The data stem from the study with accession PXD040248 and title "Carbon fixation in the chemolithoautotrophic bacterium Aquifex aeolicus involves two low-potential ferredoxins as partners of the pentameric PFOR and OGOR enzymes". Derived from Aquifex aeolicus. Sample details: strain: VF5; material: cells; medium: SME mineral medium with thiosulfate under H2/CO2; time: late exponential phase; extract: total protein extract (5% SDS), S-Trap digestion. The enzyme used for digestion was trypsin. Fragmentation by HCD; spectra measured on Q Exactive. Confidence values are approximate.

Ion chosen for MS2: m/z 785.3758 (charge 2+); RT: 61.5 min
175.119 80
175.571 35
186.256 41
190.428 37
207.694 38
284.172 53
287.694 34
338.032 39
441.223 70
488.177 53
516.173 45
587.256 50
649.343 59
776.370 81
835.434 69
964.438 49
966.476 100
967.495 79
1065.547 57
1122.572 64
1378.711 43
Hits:
#1 ENGFGVMSVHEVHK, probability 0.90
Modified residues: none; Monoisotopic mass: 1568.7406 Da; Mass error: -2.2 ppm; Bond coverage: 6 of 13; From protein: DUF302 domain-containing protein (aq_598, O66857); Location: 27-40; Neutral mass: 1568.737 Da
Labelled peaks:
ion	m/z
y2 +HK	284.172
y5 +HEV	649.343
y7 +SV	835.434
y8 +M	966.476
y9 +V	1065.547
y10 +G	1122.572
b5-NH3	488.177
b6-NH3	587.256
parent-H2O^2	776.370